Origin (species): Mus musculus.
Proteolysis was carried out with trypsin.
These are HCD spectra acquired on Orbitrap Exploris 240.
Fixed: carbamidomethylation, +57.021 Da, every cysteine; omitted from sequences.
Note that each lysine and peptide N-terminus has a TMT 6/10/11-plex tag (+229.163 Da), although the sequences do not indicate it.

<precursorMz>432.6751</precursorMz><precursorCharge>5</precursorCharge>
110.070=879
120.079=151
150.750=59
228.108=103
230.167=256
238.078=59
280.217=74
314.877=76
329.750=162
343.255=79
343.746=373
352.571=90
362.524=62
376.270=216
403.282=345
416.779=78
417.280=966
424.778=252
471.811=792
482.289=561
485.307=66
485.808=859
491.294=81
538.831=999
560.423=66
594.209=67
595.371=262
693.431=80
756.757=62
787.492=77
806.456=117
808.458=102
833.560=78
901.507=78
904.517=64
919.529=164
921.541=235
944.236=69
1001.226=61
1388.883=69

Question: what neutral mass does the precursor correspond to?
2158.339 Da, i.e. (m/z − 1.00728) × 5.

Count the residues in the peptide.
10 residues long.

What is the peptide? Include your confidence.
KVFHILDKDK
Match confidence: 0.99

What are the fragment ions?
110.070 is immonium H, 120.079 is immonium F, 230.167 is whole tag, 343.746 is b2^2, 376.270 is y1, 417.280 is b3^2, 424.778 is y3^2, 482.289 is y4^2, 485.808 is b4^2, 491.294 is y2, 538.831 is y5^2, 595.371 is y6^2, 833.560 is b3

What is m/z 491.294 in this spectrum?
Ion: y2. m/z: 491.294. Corresponds to the last 2 residues (DK), charge 1+.

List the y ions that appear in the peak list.
y1, y2, y3, y4, y5 and y6.

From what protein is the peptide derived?
Parvalbumin alpha (Pvalb, P32848), residues 46 to 55.